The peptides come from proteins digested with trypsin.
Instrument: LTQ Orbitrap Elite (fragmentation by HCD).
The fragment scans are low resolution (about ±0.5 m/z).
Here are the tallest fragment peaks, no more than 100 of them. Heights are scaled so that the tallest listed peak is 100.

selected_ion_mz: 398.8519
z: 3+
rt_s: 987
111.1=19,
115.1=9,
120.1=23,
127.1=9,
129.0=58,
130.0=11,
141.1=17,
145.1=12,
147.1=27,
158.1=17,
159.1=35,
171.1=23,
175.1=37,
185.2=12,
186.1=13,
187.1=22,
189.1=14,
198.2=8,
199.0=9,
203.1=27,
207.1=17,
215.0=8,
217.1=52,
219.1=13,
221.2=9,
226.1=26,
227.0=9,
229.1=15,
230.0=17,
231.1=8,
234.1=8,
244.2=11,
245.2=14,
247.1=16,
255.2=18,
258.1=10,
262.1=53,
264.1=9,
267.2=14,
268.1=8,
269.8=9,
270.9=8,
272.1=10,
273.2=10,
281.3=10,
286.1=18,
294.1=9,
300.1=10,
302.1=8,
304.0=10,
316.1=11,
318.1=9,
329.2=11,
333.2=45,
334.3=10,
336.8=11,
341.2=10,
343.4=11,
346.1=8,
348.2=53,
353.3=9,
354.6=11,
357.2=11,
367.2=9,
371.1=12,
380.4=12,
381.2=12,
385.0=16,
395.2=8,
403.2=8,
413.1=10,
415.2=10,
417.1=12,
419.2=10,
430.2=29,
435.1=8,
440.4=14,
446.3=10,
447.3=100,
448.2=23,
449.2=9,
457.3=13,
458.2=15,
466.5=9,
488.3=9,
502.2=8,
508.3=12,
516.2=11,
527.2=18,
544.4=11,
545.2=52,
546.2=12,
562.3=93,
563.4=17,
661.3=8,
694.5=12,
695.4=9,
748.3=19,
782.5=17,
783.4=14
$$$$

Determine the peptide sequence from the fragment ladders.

The precursor ion (m/z 398.8519, charge 3+) has a neutral mass of 1193.534 Da.

y ions read from the C-terminal end; the starting point is water plus a proton (19.018):
y1 175.1: +156.1 = R
y2 262.1: +87.0 = S
y3 333.2: +71.1 = A
y4 447.3: +114.1 = N
y5 562.3: +115.0 = D
y6 661.3: +99.0 = V
Remaining mass between the last y ion and MH+: 533.2 = a gap (residues unknown)

b series, reading in from the N-terminus, initial value a proton (1.007):
b2 217.1: +216.1 = possibly C + L/I, or D + T, or E + S
b3 348.2: +131.1 = M

Across the two ladders, b 348.2 to the complement of y 661.3: 186.0 = possibly W, or A + D, or E + G, or S + V

Result: [216.1]M[186.0]VDNASR, incomplete where a mass is shown.

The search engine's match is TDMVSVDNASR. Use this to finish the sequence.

216.1 Da is TD, whose residues add up to 216.075.
186.0 Da is VS, whose residues add up to 186.100.
Calculated mass 1193.535 Da; observed 1193.534 Da.

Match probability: 0.99
Fragment matches:
y1 175.1
a2 189.1
b2-H2O 199.0
b2 217.1
y2-H2O 244.2
y2 262.1
y3 333.2
b3 348.2
y4 447.3
y4 isotope 448.2
y5 562.3
y5 isotope 563.4
y6 661.3
y7 or b7 748.3